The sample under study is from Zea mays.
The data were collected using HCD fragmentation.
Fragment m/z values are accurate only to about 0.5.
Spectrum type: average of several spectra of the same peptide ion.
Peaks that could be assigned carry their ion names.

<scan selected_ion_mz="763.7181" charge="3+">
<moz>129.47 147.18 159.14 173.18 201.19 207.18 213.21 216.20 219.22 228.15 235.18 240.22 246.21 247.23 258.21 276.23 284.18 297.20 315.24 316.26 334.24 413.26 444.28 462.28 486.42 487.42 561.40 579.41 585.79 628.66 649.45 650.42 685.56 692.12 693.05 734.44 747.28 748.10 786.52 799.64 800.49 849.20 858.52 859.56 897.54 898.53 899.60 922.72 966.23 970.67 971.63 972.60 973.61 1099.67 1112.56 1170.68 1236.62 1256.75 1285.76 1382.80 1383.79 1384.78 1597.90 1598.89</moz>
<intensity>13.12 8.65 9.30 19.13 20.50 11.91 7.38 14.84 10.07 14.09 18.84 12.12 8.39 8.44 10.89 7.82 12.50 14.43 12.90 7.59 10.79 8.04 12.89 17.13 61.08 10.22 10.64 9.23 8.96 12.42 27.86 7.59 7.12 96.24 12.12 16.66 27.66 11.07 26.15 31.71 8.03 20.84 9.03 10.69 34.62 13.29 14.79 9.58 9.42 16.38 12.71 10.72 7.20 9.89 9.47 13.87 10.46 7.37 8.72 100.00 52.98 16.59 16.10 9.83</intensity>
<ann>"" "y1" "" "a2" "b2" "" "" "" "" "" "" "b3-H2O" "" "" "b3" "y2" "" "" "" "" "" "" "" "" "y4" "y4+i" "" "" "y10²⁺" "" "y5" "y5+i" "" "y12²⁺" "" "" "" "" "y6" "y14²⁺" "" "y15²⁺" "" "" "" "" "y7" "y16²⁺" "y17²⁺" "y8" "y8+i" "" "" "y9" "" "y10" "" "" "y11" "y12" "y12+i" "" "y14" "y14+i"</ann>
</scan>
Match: ISGTSFVSQPDAEALHYPLEK - 0.99
Mods: none | Theoretical neutral mass: 2288.1325 Da | Matched intensity: 58% | Cleavages seen: 17 of 20